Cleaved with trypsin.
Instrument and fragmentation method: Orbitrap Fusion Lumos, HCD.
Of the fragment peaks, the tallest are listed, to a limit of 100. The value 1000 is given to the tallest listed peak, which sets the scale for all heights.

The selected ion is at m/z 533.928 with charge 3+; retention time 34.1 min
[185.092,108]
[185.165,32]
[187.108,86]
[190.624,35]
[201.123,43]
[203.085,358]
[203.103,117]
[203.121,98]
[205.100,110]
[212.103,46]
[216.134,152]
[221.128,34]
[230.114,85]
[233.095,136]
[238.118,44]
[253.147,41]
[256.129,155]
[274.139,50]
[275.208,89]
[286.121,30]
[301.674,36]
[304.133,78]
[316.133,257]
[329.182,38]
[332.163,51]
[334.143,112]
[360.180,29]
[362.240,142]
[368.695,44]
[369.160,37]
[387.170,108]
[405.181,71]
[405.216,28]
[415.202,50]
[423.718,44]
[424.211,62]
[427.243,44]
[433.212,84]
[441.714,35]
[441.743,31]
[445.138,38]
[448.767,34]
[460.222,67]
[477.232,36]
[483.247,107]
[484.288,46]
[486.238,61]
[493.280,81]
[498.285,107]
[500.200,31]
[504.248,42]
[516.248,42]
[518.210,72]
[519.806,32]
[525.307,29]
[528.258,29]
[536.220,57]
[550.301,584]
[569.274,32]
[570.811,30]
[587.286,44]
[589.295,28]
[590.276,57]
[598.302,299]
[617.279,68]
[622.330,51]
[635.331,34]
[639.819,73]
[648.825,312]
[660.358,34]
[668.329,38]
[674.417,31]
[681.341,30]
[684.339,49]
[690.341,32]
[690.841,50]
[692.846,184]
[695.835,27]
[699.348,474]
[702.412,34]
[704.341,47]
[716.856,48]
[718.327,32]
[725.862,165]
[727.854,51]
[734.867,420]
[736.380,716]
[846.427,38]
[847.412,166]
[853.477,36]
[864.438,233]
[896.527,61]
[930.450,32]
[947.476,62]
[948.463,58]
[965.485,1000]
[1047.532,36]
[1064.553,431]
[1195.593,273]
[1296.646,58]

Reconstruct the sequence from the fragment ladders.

The neutral mass of the precursor (m/z 533.928, 3+) is 1598.762 Da.

y ladder as read from the C-terminus, with water plus a proton (19.018) as the base:
y2 275.208: +256.190 = tentatively K + K
y3 362.240: +87.032 = S
y4 493.280: +131.040 = M
y5 550.301: +57.021 = G
y6 736.380: +186.079 = W
y7 864.438: +128.058 = Q
y8 965.485: +101.047 = T
y9 1064.553: +99.068 = V
y10 1195.593: +131.040 = M
y11 1296.646: +101.053 = T
MH+ - last y ion: 303.12 = perhaps M(+15.99) + R (order unknown)

Stepping through the b ions from the N-terminus, beginning from a proton (1.007):
b2 203.085: +202.078 = perhaps A + M, or D + S, or T + T (order unknown)
b3 304.133: +101.048 = T
b4 405.181: +101.048 = T
b5 536.220: +131.039 = M

These singly charged ions give only part of the sequence: [gap 202.078]TTMVTQWGMS[gap 256.190].

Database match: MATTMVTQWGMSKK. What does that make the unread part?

202.078 = MA (calculated 202.078)
256.190 = KK (calculated 256.190)
Peptide mass: 1598.762 Da (calculated).

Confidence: 0.99
Explained peaks:
185.092 TT-H2O internal
201.123 VT internal
203.085 b2
203.103 TT internal
205.100 TM-CO internal
212.103 TQ-H2O internal
216.134 SK internal
230.114 TQ internal
233.095 TM internal
256.129 ATT-H2O internal
274.139 ATT internal
275.208 y2
286.121 b3-H2O
304.133 b3
316.133 TTM-H2O internal
329.182 VTQ internal
332.163 TMV internal
334.143 TTM internal
360.180 y6-NH3++
362.240 y3
368.695 y6++
387.170 b4-H2O
405.181 b4
423.718 y7-H2O++
424.211 y7-NH3++
433.212 TTMV internal
460.222 MVTQ internal
483.247 y8++
493.280 y4
518.210 b5-H2O
528.258 precursor-NH3+++
536.220 b5
550.301 y5
589.295 y10-H2O++
598.302 y10++
617.279 b6-H2O
639.819 y11-H2O++
648.825 y11++
690.341 y12-H2O++
690.841 y12-NH3++
699.348 y12++
718.327 b7-H2O
725.862 y13-H2O++
734.867 y13++
736.380 y6
846.427 y7-H2O
847.412 y7-NH3
864.438 y7
947.476 y8-H2O
948.463 y8-NH3
965.485 y8
1047.532 y9-NH3
1064.553 y9
1195.593 y10
1296.646 y11